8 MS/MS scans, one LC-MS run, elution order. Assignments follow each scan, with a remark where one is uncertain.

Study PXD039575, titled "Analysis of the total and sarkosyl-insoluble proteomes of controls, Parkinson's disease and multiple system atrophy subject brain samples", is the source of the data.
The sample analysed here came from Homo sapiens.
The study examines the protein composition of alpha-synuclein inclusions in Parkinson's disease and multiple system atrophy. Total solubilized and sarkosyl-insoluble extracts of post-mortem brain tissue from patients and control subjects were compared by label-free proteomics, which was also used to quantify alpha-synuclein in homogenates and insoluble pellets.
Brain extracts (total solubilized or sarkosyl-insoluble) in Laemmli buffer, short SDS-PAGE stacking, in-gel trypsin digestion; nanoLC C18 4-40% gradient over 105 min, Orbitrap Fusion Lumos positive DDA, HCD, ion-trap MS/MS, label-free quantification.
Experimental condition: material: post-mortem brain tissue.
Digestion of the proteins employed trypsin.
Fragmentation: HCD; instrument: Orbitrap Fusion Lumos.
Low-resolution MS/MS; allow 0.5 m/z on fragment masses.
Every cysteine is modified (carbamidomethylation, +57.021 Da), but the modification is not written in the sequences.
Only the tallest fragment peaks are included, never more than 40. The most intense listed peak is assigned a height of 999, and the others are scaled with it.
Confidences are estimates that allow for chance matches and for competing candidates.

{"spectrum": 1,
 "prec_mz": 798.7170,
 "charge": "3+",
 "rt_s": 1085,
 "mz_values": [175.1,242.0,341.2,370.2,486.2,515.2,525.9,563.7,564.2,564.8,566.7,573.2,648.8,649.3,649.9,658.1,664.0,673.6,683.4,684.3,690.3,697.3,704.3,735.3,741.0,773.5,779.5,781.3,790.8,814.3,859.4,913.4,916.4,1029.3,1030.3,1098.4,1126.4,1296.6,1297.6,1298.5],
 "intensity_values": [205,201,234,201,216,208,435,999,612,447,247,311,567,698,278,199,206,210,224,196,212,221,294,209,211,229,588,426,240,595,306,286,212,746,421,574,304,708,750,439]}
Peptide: NGGGGGGGGSGLHCAGNGGGGGGGPRVVR via the M+2 peak (confidence 40%); alternatively AGLQRGQQMDPDRAFICGESR via the M+2 peak (confidence 10%)
Observed mass: 2393.129 Da (M+2 peak)
Peak annotations for the first candidate:
mz,ion
175.1,y1
486.2,a8
658.1,b10
683.4,y6
697.3,b11-H2O or y25-H2O^3+
704.3,b18-NH3^2+ or b18-H2O^2+
741.0,y27^3+ or b19^2+
779.5,y8-H2O

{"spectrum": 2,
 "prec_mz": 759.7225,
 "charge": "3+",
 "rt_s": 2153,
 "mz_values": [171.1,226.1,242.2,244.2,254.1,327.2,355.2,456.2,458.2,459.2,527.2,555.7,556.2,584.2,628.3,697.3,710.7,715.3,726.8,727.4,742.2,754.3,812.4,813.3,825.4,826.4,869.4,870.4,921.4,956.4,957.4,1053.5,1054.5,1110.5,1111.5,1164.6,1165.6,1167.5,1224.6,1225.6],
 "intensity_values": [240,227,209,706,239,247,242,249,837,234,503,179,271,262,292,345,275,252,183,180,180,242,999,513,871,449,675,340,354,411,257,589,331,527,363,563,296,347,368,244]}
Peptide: VIQGCGNPKVNP[+15.9949]QGPGPEEKR (confidence 35%)
Observed mass: 2276.146 Da
Peak annotations:
mz,ion
171.1,b3^2+
527.2,b10^2+
556.2,y10^2+
584.2,b11^2+
697.3,y6-H2O
715.3,y6
726.8,y20^3+ or y13^2+
812.4,y7
813.3,y7 M+1
869.4,y8
870.4,y8 M+1
1053.5,b10
1054.5,b10 M+1
1110.5,y10
1111.5,y10 M+1
1167.5,b11
1224.6,y11
1225.6,y11 M+1

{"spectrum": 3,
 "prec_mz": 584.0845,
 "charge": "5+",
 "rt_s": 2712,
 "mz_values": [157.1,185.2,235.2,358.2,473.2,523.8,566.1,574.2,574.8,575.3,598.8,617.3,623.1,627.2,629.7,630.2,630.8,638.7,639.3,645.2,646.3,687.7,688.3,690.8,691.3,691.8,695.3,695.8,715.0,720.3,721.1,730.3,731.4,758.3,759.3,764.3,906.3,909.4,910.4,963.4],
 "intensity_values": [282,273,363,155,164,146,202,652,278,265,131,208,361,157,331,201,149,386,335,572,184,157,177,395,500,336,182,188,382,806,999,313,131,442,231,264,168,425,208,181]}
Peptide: LATDKNDPHLCDFIETH[+15.9949]YLNEQVK (confidence 60%)
Observed mass: 2915.386 Da
Peak annotations:
mz,ion
157.1,a2
185.2,b2
523.8,y8^2+
574.2,y9^2+
617.3,y5
638.7,y10^2+
688.3,y16^3+
691.3,b12^2+
695.3,y11^2+
720.3,y17^3+
730.3,y6
731.4,y6 M+1
758.3,b7
759.3,b7 M+1
764.3,b13^2+
906.3,y14^2+
963.4,y15^2+

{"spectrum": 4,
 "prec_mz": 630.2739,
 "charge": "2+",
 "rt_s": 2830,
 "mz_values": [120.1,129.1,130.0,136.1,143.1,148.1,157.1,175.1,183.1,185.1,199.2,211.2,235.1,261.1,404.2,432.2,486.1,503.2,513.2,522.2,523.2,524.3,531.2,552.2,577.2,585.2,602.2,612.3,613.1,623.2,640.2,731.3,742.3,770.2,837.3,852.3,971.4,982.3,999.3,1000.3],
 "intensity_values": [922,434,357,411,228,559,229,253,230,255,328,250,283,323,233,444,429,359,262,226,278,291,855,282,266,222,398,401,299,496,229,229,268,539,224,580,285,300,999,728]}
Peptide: NDPHLCDFIE (confidence 99%)
Observed mass: 1258.533 Da
Peak annotations:
mz,ion
120.1,imm F
148.1,y1
261.1,y2
523.2,y4
577.2,b5
852.3,b7
971.4,a8
982.3,b8-NH3
999.3,b8
1000.3,b8 M+1

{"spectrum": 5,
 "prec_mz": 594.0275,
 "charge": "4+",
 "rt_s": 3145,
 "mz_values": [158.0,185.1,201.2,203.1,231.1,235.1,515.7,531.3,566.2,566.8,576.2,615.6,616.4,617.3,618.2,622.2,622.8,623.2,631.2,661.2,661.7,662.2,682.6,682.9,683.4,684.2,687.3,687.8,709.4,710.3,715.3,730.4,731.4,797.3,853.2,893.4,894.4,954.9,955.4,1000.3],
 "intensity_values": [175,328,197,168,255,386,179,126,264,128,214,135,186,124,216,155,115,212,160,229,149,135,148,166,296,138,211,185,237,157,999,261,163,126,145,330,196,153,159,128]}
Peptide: N[+0.9840]DPHLCDFIETHYLNEQVK (confidence 95%)
Observed mass: 2372.081 Da
Peak annotations:
mz,ion
203.1,a2
231.1,b2
515.7,y8^2+
566.2,y9^2+
631.2,y10^2+ or y15-H2O^3+
682.9,y16^3+
687.3,y11^2+
715.3,y17^3+
730.4,y6
853.2,b7
893.4,y7
894.4,y7 M+1
955.4,y15^2+
1000.3,b8 or b16^2+

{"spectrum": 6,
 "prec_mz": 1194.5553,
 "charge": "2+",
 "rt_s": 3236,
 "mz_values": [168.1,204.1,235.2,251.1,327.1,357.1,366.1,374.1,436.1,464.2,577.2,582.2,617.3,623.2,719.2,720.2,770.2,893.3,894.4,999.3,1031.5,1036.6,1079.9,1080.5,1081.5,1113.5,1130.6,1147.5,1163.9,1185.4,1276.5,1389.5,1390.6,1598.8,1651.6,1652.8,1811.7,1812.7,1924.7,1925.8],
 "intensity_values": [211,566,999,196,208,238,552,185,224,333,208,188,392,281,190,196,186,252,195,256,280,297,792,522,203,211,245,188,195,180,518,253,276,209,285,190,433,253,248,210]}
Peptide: NDPHLCDFIETH[+15.9949]YLNEQVK (confidence 70%)
Observed mass: 2387.096 Da
Peak annotations:
mz,ion
327.1,b3
357.1,y3-NH3
374.1,y3
436.1,a4
464.2,b4
577.2,b5
617.3,y5
719.2,b6-H2O
720.2,b6-NH3
893.3,y7
999.3,b8
1031.5,y16^2+
1079.9,y17^2+
1147.5,y9
1185.4,p-H2O^2+
1276.5,y10
1389.5,y11
1390.6,y11 M+1
1651.6,y13
1652.8,y13 M+1
1811.7,y14
1812.7,y14 M+1
1924.7,y15
1925.8,y15 M+1

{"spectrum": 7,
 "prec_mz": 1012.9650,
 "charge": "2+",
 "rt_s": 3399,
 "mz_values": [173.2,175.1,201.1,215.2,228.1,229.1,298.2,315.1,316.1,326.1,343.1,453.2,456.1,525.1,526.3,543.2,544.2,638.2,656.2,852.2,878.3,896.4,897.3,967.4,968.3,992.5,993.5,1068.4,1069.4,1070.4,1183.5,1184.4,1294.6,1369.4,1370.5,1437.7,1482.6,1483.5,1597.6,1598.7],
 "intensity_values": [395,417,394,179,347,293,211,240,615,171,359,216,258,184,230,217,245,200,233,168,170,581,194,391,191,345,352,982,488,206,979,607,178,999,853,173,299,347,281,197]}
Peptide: TVN[+0.9840]LNLWDTAGQEEYDR (confidence 55%); alternatively TVNLN[+0.9840]LWDTAGQEEYDR (confidence 40%)
Observed mass: 2023.915 Da
Peak annotations for the first candidate:
mz,ion
173.2,a2
175.1,y1
201.1,b2
298.2,b3-H2O
316.1,b3
453.2,y3
525.1,b5-H2O
526.3,b5-NH3
543.2,b5
638.2,b6-H2O
656.2,b6
878.3,y7-H2O
896.4,y7
897.3,y7 M+1
967.4,y8
968.3,y8 M+1
1068.4,y9
1069.4,y9 M+1
1183.5,y10
1184.4,y10 M+1
1369.4,y11
1370.5,y11 M+1
1482.6,y12

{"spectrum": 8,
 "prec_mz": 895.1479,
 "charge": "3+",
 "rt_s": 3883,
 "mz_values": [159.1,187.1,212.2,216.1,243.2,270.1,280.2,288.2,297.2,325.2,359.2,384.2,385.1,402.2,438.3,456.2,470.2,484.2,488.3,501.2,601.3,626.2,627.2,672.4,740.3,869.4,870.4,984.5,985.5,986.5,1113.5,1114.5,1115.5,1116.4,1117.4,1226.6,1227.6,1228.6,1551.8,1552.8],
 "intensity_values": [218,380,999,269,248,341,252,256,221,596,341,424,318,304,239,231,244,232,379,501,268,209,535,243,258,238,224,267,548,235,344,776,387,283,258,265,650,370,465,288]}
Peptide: unassigned
Observed mass: 2682.422 Da